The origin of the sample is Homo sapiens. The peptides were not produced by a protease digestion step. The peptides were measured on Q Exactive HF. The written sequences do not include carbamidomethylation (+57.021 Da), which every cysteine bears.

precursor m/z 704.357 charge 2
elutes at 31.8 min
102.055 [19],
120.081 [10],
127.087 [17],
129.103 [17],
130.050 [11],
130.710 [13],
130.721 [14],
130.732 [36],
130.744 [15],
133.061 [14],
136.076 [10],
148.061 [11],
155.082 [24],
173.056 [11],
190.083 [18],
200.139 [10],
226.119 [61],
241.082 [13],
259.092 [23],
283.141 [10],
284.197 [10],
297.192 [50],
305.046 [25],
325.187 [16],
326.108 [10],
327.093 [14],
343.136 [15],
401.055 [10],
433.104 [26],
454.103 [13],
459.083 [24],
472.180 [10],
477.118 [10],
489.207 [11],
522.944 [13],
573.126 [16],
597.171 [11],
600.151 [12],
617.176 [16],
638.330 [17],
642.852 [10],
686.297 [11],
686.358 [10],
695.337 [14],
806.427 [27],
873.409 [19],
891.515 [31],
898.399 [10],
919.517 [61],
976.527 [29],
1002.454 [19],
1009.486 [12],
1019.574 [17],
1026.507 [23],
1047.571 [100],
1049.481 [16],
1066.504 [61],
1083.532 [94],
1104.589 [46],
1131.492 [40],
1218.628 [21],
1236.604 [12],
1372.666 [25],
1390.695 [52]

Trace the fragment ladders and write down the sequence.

In neutral form, the 2+ precursor at m/z 704.357 has a mass of 1406.699 Da.

From the C-terminus, the y series, with water plus one proton (19.018) as its origin:
y1 133.061: +114.043 = N
y2 190.083: +57.022 = G
y ion 489.207: +299.124 = a stretch of undetermined residues
y ion 1026.507: +537.300 = a stretch of undetermined residues
y ion 1083.532: +57.025 = G
Step from the final y ion to the whole peptide (MH+): 324.17 = a stretch of undetermined residues

b ions, from the N-terminus, starting at a proton (1.007):
b2 155.082: +154.075 = perhaps G + P (order unknown)
b3 226.119: +71.037 = A
b4 325.187: +99.068 = V
b ion 806.427: +481.240 = a stretch of undetermined residues
b ion 919.517: +113.090 = L/I
b ion 976.527: +57.010 = G
b ion 1047.571: +71.044 = A
b ion 1104.589: +57.018 = G
b ion 1218.628: +114.039 = N
End of the b ladder to MH+ - H2O: 171.07 = perhaps G + N (order unknown)

Across the two ladders, b 806.427 to the complement of y 1026.507: 424.22 = a stretch of undetermined residues

Sequence with mass gaps: <154.075>AVG<424.22>LGAGNGN. Mass does not tell L from I, so L stands for either.

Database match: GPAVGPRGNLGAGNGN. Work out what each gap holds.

154.075: GP, 154.074 by calculation
424.22: PRGN, 424.218 by calculation
Total: 1406.701 Da calculated, 1406.699 Da from the precursor.

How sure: confident
Ions assigned: a(2) at 127.087, y(1) at 133.061, b(2) at 155.082, y(2)-NH3 at 173.056, y(2) at 190.083, b(3) at 226.119, a(4) at 297.192, b(4) at 325.187, y(4)-H2O at 343.136, y(6)-NH3 at 472.180, y(6) at 489.207, b(15)++ at 638.330, b(9) at 806.427, a(10) at 891.515, b(10) at 919.517, b(11) at 976.527, y(11)-NH3 at 1009.486, a(12) at 1019.574, y(11) at 1026.507, b(12) at 1047.571, y(12)-NH3 at 1066.504, y(12) at 1083.532, b(13) at 1104.589, b(14) at 1218.628, y(14)-NH3 at 1236.604